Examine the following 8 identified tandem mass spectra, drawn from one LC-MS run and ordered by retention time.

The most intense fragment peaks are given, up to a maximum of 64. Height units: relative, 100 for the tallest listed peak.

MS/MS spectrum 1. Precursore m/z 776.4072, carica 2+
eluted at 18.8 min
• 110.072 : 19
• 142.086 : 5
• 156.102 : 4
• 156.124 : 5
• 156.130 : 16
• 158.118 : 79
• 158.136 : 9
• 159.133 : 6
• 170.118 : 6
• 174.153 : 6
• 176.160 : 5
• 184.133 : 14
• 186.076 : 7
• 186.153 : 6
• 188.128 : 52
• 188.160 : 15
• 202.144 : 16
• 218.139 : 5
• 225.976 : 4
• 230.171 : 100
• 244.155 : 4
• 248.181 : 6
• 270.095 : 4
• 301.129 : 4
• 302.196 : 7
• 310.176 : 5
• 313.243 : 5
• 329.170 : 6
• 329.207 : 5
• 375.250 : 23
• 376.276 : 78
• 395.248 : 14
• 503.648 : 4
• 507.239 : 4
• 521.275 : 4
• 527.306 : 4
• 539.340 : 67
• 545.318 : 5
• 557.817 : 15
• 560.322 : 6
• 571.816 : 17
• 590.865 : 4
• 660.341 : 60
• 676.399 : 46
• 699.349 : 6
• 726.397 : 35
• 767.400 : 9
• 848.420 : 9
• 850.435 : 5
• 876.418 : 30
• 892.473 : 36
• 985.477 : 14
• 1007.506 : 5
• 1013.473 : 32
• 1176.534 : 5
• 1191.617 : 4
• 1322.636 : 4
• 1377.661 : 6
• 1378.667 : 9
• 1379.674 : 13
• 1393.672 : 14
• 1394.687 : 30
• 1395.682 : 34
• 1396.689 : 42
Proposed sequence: [TMT6plex]-SK[Succinyl]DSEHYK[TMT6plex], probability 0.90
Molecular formula: C62[13C]8H108N14[15N]2O23; Protein: Calsequestrin-1 (Casq1, O09165); Residues the ladder does not order: S1-K2, S4-E5
Fragment assignments:
| m/z | ion |
|---|---|
| 376.276 | y1 |
| 539.340 | y2 |
| 676.399 | y3 |
| 892.473 | y5 |
| 1007.506 | y6 |
| 545.318 | b2 |
| 660.341 | b3 |
| 876.418 | b5 |
| 1013.473 | b6 |
| 507.239 | b6++ |
| 1176.534 | b7 |
| 527.306 | b2-H2O |
| 848.420 | a5 |
| 985.477 | a6 |
| 767.400 | precursor-H2O++ |
| 110.072 | immonium H |
| 230.171 | tag ion |

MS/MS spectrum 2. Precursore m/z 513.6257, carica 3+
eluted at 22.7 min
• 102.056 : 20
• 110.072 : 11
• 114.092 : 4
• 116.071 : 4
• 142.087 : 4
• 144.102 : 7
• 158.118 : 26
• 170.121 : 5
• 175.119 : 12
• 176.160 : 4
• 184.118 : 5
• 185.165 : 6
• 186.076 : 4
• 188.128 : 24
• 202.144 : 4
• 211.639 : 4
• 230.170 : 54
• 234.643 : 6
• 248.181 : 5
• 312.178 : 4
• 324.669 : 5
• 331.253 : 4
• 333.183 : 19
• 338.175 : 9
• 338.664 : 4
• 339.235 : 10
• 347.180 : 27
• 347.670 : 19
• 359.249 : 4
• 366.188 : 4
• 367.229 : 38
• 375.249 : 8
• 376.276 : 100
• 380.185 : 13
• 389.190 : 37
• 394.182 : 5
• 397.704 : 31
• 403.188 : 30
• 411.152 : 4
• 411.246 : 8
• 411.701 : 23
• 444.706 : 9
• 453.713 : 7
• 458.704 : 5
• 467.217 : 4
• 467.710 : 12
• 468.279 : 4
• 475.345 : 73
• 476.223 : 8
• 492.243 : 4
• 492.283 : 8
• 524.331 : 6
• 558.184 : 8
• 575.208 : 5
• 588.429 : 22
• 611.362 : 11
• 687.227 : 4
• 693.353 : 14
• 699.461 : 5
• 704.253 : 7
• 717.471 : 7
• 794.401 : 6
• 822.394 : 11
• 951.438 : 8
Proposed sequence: [TMT6plex]-HTD[Dehydrated]QEELVK[TMT6plex], probability 0.85 or another sequence or form, probability 0.15
Molecular formula: C62[13C]8H113N15[15N]2O21; Protein: Collagen alpha-3(VI) chain (Col6a3, E9PWQ3); Residues the ladder does not order: D3-Q4
Fragment assignments:
| m/z | ion |
|---|---|
| 376.276 | y1 |
| 475.345 | y2 |
| 588.429 | y3 |
| 717.471 | y4 |
| 367.229 | b1 |
| 184.118 | b1++ |
| 468.279 | b2 |
| 234.643 | b2++ |
| 693.353 | b4 |
| 347.180 | b4++ |
| 822.394 | b5 |
| 411.701 | b5++ |
| 951.438 | b6 |
| 476.223 | b6++ |
| 359.249 | y1-NH3 |
| 699.461 | y4-H2O |
| 338.175 | b4-H2O++ |
| 338.664 | b4-NH3++ |
| 403.188 | b5-NH3++ |
| 467.217 | b6-H2O++ |
| 467.710 | b6-NH3++ |
| 339.235 | a1 |
| 794.401 | a5 |
| 102.056 | immonium E |
| 110.072 | immonium H |
| 230.170 | tag ion |

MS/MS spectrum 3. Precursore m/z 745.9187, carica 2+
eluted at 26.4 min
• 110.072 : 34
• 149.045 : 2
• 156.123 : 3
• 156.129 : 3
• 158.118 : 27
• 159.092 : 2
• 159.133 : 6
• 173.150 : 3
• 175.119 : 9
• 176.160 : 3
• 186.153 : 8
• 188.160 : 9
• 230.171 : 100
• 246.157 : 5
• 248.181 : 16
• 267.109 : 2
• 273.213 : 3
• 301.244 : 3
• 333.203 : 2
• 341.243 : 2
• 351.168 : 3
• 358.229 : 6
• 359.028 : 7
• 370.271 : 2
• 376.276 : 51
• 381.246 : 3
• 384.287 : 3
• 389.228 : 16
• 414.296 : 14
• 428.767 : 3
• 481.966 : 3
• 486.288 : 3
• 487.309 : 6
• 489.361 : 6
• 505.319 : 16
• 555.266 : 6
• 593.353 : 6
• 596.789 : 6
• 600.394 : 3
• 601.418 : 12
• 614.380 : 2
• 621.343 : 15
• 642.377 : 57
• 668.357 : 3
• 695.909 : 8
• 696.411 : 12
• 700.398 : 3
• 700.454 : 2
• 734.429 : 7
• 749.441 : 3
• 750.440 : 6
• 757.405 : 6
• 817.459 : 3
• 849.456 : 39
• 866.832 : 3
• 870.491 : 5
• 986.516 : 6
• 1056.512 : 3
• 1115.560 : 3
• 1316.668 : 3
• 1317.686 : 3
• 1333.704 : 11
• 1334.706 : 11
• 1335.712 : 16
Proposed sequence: [TMT6plex]-YK[Succinyl]LDHEK[TMT6plex], probability 0.90
Molecular formula: C62[13C]8H109N13[15N]2O20; Protein: Nebulin (Neb, A0A571BF58); Residues the ladder does not order: Y1-K2
Fragment assignments:
| m/z | ion |
|---|---|
| 376.276 | y1 |
| 505.319 | y2 |
| 642.377 | y3 |
| 757.405 | y4 |
| 870.491 | y5 |
| 621.343 | b2 |
| 734.429 | b3 |
| 849.456 | b4 |
| 986.516 | b5 |
| 1115.560 | b6 |
| 487.309 | y2-H2O |
| 593.353 | a2 |
| 110.072 | immonium H |
| 230.171 | tag ion |

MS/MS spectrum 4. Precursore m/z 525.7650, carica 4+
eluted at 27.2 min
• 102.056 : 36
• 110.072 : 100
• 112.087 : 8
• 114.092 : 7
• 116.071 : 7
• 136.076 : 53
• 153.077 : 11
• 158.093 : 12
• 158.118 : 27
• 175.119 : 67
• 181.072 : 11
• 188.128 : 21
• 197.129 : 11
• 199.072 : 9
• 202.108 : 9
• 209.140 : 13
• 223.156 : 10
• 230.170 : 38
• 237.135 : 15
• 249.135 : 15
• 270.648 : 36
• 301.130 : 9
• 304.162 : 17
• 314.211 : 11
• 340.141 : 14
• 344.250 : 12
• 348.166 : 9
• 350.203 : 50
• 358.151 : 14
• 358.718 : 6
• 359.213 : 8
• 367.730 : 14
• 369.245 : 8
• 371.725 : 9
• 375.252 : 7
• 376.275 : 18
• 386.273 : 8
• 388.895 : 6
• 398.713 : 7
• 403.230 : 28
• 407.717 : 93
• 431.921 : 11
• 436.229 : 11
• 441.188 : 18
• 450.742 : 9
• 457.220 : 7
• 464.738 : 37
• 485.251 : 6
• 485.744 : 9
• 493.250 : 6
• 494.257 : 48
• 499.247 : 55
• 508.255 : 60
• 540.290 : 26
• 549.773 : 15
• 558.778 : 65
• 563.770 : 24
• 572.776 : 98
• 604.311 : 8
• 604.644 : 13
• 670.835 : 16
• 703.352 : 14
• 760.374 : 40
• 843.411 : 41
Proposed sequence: [TMT6plex]-RPTDDGGSEIT[Dehydrated]GYHVER, probability 0.90
Molecular formula: C86[13C]4H139N26[15N]O31; Protein: Titin (Ttn, A2ASS6); Residues the ladder does not order: P2-D4
Fragment assignments:
| m/z | ion |
|---|---|
| 175.119 | y1 |
| 304.162 | y2 |
| 403.230 | y3 |
| 540.290 | y4 |
| 270.648 | y4++ |
| 703.352 | y5 |
| 760.374 | y6 |
| 843.411 | y7 |
| 386.273 | b1 |
| 350.203 | b4++ |
| 407.717 | b5++ |
| 436.229 | b6++ |
| 464.738 | b7++ |
| 508.255 | b8++ |
| 572.776 | b9++ |
| 670.835 | b11++ |
| 158.093 | y1-NH3 |
| 398.713 | b5-H2O++ |
| 499.247 | b8-H2O++ |
| 563.770 | b9-H2O++ |
| 197.129 | int(IT[Dehydrated]) |
| 209.140 | int(HV-CO) |
| 237.135 | int(HV) |
| 301.130 | int(YH) |
| 358.151 | int(GYH) |
| 441.188 | int(T[Dehydrated]GYH) |
| 457.220 | int(GYHV) |
| 102.056 | immonium E |
| 110.072 | immonium H |
| 112.087 | immonium R-NH3 |
| 136.076 | immonium Y |
| 230.170 | tag ion |

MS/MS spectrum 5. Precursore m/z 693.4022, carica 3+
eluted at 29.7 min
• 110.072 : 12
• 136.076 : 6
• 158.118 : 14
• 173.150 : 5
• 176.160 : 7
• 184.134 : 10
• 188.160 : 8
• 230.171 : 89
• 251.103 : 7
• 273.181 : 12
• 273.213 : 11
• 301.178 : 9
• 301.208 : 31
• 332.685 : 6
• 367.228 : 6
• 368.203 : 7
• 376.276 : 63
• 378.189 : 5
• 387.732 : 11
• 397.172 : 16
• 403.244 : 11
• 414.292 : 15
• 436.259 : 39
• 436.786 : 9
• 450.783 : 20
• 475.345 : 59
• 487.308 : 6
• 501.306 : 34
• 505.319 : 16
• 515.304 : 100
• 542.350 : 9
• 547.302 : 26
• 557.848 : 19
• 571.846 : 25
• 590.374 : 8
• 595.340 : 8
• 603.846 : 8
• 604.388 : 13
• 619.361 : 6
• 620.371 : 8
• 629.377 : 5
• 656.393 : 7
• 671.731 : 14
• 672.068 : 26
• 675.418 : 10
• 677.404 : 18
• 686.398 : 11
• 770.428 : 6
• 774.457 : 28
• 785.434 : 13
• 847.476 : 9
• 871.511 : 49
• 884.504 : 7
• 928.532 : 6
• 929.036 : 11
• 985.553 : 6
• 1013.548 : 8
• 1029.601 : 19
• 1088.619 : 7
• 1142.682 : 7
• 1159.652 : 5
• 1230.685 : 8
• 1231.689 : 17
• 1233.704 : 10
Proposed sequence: [TMT6plex]-M[Oxidation]TK[TMT6plex]EEIPPSDVK[TMT6plex] as its M+1 isotope, probability 0.99
Molecular formula: C83[13C]12H160N17[15N]3O28S; Protein: Xin actin-binding repeat-containing protein 2 (Xirp2, Q4U4S6); Residues the ladder does not order: M1-E5
Fragment assignments:
| m/z | ion |
|---|---|
| 376.276 | y1 |
| 475.345 | y2 |
| 590.374 | y3 |
| 677.404 | y4 |
| 774.457 | y5 |
| 387.732 | y5++ |
| 871.511 | y6 |
| 436.259 | y6++ |
| 547.302 | b5++ |
| 603.846 | b6++ |
| 1029.601 | b5-CH4SO |
| 1142.682 | b6-CH4SO |
| 671.731 | precursor-CH4SO+++ |
| 397.172 | int(PPSD) |
| 230.171 | tag ion |
| 672.068 | precursor-CH4SO+++ iso1 |

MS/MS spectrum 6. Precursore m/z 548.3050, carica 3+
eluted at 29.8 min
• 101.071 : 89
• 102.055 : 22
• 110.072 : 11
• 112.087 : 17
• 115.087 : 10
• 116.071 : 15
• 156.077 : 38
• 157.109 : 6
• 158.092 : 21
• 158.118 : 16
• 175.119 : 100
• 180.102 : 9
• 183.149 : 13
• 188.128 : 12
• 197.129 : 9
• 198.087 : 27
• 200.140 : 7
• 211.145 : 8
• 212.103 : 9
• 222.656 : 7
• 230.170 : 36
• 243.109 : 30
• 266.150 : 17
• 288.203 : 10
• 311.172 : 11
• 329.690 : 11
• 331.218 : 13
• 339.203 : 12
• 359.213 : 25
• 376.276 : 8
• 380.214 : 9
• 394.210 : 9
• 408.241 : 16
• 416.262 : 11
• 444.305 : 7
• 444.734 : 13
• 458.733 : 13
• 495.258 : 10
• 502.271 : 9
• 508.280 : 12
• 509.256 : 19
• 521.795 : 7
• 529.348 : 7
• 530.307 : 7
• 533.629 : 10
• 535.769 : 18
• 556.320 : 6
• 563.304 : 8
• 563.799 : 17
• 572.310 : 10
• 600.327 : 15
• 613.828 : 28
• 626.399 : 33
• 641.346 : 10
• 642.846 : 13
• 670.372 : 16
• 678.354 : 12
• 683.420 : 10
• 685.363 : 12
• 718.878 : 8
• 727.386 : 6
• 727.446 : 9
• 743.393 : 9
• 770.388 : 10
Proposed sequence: [TMT6plex]-EE[Methyl]REETPIQLR, probability 0.85 or another sequence or form, probability 0.15
Molecular formula: C67[13C]4H120N19[15N]O24; Residues the ladder does not order: none
Fragment assignments:
| m/z | ion |
|---|---|
| 175.119 | y1 |
| 288.203 | y2 |
| 416.262 | y3 |
| 529.348 | y4 |
| 626.399 | y5 |
| 727.446 | y6 |
| 642.846 | y10++ |
| 359.213 | b1 |
| 502.271 | b2 |
| 329.690 | b3++ |
| 394.210 | b4++ |
| 458.733 | b5++ |
| 509.256 | b6++ |
| 678.354 | b9++ |
| 157.109 | y1-H2O |
| 158.092 | y1-NH3 |
| 641.346 | b3-NH3 |
| 770.388 | b4-NH3 |
| 331.218 | a1 |
| 339.203 | int(PIQ) |
| 101.071 | immonium Q |
| 102.055 | immonium E |
| 112.087 | immonium R-NH3 |
| 230.170 | tag ion |

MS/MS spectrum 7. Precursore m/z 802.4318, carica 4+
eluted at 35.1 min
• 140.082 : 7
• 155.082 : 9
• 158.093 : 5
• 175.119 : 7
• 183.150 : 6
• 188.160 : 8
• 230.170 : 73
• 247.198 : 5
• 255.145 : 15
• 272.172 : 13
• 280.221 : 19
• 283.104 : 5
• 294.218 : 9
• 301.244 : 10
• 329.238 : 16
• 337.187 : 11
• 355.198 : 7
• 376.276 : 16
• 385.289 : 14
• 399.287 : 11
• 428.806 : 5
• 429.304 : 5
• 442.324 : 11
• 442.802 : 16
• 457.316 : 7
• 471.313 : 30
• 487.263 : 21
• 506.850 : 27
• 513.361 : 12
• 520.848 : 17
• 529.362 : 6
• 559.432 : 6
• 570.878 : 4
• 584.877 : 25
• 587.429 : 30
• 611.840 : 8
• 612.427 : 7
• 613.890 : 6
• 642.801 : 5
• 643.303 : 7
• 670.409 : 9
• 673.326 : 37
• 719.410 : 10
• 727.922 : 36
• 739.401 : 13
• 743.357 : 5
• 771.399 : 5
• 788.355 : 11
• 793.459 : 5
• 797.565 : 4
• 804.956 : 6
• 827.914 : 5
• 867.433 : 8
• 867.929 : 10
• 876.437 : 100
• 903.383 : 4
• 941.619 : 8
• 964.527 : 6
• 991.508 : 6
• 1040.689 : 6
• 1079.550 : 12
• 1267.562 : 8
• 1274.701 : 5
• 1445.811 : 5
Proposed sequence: [TMT6plex]-K[TMT6plex]PISGVQGNDPGISLPQRDDGESQPR as its M+1 isotope, probability 0.99
Molecular formula: C130[13C]8H227N39[15N]2O46; Protein: 182 kDa tankyrase-1-binding protein (Tnks1bp1, P58871); Residues the ladder does not order: P2-I3, G8-N9, I13-L15, P16-R18, G21-E22, S23-Q24
Fragment assignments:
| m/z | ion |
|---|---|
| 175.119 | y1 |
| 272.172 | y2 |
| 487.263 | y4 |
| 673.326 | y6 |
| 788.355 | y7 |
| 903.383 | y8 |
| 642.801 | y11++ |
| 827.914 | y15++ |
| 876.437 | y16++ |
| 587.429 | b1 |
| 294.218 | b1++ |
| 797.565 | b3 |
| 399.287 | b3++ |
| 442.802 | b4++ |
| 941.619 | b5 |
| 471.313 | b5++ |
| 1040.689 | b6 |
| 520.848 | b6++ |
| 584.877 | b7++ |
| 670.409 | b9++ |
| 727.922 | b10++ |
| 804.956 | b12++ |
| 158.093 | y1-NH3 |
| 255.145 | y2-NH3 |
| 1267.562 | y11-NH3 |
| 867.433 | y16-H2O++ |
| 867.929 | y16-NH3++ |
| 719.410 | b10-NH3++ |
| 559.432 | a1 |
| 155.082 | int(PG) |
| 355.198 | int(PISG) |
| 230.170 | tag ion |
| 643.303 | y11++ iso1 |

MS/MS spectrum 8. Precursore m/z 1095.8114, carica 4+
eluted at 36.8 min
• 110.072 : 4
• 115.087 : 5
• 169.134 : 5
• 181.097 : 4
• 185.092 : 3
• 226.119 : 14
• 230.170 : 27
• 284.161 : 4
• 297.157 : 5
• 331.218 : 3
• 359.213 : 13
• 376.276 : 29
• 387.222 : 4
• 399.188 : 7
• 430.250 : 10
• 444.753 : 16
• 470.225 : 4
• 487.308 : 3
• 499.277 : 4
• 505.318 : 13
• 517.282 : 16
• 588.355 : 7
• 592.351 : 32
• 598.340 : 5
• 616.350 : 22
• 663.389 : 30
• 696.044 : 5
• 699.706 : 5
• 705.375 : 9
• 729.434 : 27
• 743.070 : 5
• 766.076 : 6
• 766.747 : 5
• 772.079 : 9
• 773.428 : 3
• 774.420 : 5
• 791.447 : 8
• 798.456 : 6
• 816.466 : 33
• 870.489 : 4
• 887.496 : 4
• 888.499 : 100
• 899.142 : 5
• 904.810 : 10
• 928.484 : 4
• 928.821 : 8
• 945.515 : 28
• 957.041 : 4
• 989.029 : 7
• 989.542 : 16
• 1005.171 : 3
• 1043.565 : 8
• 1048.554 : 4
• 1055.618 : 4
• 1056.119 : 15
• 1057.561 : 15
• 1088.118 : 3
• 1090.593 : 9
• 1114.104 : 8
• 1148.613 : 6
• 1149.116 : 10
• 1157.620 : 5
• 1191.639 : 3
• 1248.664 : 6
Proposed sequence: [TMT6plex]-EASVLSPTATSSGK[TMT6plex]DSHISPVSDAC[Carbamidomethyl]STGTTTPQASEK[TMT6plex] as its M+1 isotope, probability 0.99
Molecular formula: C174[13C]12H307N46[15N]3O69S; Protein: Nascent polypeptide-associated complex subunit alpha, muscle-specific form (Naca, P70670); Residues the ladder does not order: P7-D15, P20-D23, C25-T27
Fragment assignments:
| m/z | ion |
|---|---|
| 376.276 | y1 |
| 505.318 | y2 |
| 592.351 | y3 |
| 663.389 | y4 |
| 791.447 | y5 |
| 888.499 | y6 |
| 444.753 | y6++ |
| 989.542 | y7 |
| 1090.593 | y8 |
| 1191.639 | y9 |
| 1248.664 | y10 |
| 359.213 | b1 |
| 430.250 | b2 |
| 517.282 | b3 |
| 616.350 | b4 |
| 729.434 | b5 |
| 816.466 | b6 |
| 945.515 | b15++ |
| 989.029 | b16++ |
| 1057.561 | b17++ |
| 705.375 | b17+++ |
| 1114.104 | b18++ |
| 743.070 | b18+++ |
| 1157.620 | b19++ |
| 772.079 | b19+++ |
| 904.810 | b23+++ |
| 928.484 | b24+++ |
| 487.308 | y2-H2O |
| 773.428 | y5-H2O |
| 774.420 | y5-NH3 |
| 387.222 | y5-H2O++ |
| 870.489 | y6-H2O |
| 499.277 | b3-H2O |
| 598.340 | b4-H2O |
| 798.456 | b6-H2O |
| 1048.554 | b17-H2O++ |
| 1148.613 | b19-H2O++ |
| 331.218 | a1 |
| 588.355 | a4 |
| 185.092 | int(SP) |
| 226.119 | int(PQ) |
| 284.161 | int(SPV) |
| 297.157 | int(PQA) |
| 399.188 | int(PVSD) |
| 470.225 | int(PVSDA) |
| 110.072 | immonium H |
| 230.170 | tag ion |
| 928.821 | b24+++ iso1 |
| 1149.116 | b19-H2O++ iso1 |

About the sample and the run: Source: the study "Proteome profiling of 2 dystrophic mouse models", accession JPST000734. Sampled organism(s): Mus musculus. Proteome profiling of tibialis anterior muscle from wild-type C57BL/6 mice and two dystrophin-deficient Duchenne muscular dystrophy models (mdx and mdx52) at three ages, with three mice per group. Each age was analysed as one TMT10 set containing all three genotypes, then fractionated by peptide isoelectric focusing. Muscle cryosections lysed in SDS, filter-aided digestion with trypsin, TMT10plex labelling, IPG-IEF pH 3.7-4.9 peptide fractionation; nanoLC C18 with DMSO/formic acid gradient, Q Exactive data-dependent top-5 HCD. Sample conditions: strain: C57BL/6 background; material: tibialis anterior muscle; health: mixed: healthy and Duchenne muscular dystrophy models; time: 16 weeks of age; multiplexed genotypes: wild type, mdx, mdx52 (3 mice each); fraction: IEF fraction 61. Digestion enzyme: trypsin. Instrument: Q Exactive; fragmentation: HCD.